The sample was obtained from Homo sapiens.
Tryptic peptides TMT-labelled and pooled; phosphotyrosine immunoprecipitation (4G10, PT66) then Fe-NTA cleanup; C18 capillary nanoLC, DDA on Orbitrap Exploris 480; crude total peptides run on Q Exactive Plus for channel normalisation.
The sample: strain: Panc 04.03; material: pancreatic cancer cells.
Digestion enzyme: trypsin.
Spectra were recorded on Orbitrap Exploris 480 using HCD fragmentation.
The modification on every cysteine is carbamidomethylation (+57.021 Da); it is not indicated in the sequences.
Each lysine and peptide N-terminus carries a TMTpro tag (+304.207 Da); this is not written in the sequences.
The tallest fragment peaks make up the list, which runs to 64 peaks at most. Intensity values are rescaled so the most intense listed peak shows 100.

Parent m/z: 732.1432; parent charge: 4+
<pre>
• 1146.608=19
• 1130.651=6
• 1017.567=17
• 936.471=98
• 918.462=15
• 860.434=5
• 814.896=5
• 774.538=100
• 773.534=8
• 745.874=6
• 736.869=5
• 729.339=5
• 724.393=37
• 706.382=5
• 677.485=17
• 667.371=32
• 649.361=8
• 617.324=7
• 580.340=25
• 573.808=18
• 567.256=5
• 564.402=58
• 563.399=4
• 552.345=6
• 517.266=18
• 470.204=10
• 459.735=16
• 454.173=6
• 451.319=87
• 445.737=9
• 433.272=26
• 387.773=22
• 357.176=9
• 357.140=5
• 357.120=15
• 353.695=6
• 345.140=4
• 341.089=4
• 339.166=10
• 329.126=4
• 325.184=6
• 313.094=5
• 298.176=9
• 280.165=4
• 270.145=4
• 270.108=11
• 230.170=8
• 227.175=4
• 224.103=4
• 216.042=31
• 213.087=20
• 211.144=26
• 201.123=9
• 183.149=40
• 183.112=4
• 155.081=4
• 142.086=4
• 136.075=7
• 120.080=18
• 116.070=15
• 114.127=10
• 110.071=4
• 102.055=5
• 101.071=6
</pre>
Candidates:
- QFSGPDPLSSTSSSLLY[Phospho]PLIK, probability 0.98
Precursor mass error: +0.1 ppm
Share of listed intensity explained: 81%
Bond coverage: 12 of 20
Source protein: Bone morphogenetic protein receptor type-2 (BMPR2, Q13873)
Neutral mass: 2924.544 Da
Residues whose order the peaks leave open: P5-D6, P7-L8, S9-L15
Fragment matches: 774.538 -> y4, 936.471 -> b6, 451.319 -> y1, 564.402 -> y2, 183.149 -> internal-PL-CO, 724.393 -> b4, 667.371 -> b3, 216.042 -> Imm-Y(ph), 211.144 -> internal-PL, 433.272 -> b1, 580.340 -> b2, 387.773 -> y4++, 213.087 -> internal-PD, 1146.608 -> b8, 120.080 -> Imm-F, 1017.567 -> y5, 677.485 -> y3, 357.120 -> internal-LY[Phospho], 918.462 -> b6-H2O, 270.108 -> internal-GPD, 470.204 -> internal-LLY[Phospho], 298.176 -> internal-PLS, 201.123 -> internal-LS, 649.361 -> b3-H2O, 136.075 -> Imm-Y, 101.071 -> Imm-Q, 1130.651 -> y6, 454.173 -> internal-LY[Phospho]P, 552.345 -> a2, 313.094 -> internal-Y[Phospho]P-CO, 567.256 -> internal-LLY[Phospho]P, 706.382 -> b4-H2O, 357.140 -> internal-SGPD, 227.175 -> internal-LL, 280.165 -> internal-PLS-H2O, 329.126 -> internal-LY[Phospho]-CO, 183.112 -> internal-LS-H2O, 155.081 -> internal-GP, 341.089 -> internal-Y[Phospho]P